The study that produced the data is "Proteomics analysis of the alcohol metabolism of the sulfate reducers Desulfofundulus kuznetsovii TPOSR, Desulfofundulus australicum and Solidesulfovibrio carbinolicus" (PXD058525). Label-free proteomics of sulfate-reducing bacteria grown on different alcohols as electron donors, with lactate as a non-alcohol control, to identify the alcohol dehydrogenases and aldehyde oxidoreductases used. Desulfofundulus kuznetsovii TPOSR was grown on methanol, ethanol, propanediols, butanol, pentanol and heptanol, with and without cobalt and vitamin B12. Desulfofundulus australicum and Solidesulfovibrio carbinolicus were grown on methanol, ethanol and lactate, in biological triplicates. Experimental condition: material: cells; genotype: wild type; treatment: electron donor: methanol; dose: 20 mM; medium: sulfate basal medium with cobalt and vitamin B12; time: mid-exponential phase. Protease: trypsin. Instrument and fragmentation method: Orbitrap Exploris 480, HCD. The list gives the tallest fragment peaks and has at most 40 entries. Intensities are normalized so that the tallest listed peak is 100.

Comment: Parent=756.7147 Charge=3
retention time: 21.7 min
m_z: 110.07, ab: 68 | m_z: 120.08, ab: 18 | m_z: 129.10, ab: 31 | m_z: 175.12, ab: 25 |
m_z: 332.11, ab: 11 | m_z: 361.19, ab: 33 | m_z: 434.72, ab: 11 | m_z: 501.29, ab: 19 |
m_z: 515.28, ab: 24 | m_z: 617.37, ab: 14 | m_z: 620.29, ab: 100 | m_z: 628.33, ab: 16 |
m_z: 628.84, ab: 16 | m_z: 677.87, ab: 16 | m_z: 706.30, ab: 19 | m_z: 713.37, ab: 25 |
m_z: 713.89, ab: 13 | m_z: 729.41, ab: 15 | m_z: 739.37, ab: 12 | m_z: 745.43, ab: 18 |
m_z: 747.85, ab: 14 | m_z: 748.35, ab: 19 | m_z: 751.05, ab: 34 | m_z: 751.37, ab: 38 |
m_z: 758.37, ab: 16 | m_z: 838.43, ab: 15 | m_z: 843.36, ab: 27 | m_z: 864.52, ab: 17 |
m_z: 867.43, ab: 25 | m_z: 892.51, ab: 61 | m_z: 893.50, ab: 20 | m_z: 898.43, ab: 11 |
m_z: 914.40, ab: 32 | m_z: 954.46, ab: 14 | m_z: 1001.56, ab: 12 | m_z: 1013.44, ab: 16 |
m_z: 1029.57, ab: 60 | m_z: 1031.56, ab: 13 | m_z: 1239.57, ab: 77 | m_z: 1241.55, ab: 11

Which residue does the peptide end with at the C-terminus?
That is arginine (R).

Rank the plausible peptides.
RIYALQFHPEVAHTEDGER (0.99)

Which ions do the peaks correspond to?
110.07	Imm-H
120.08	Imm-F
175.12	y1
361.19	y3
515.28	b8^2
617.37	b5
620.29	y11^2
628.33	b10^2
628.84	b10^2 M+1
677.87	b11^2
706.30	y6
745.43	b6
843.36	y7
892.51	b7
914.40	y8
954.46	b16^2
1029.57	b8
1239.57	y11

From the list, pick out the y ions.
y1, y3, y6, y7, y8 and y11.

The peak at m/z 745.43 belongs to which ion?
m/z 745.43 is assigned as b6, that is, the first 6 residues (RIYALQ), charge 1+.

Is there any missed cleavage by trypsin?
Yes; the enzyme missed 1, after R1.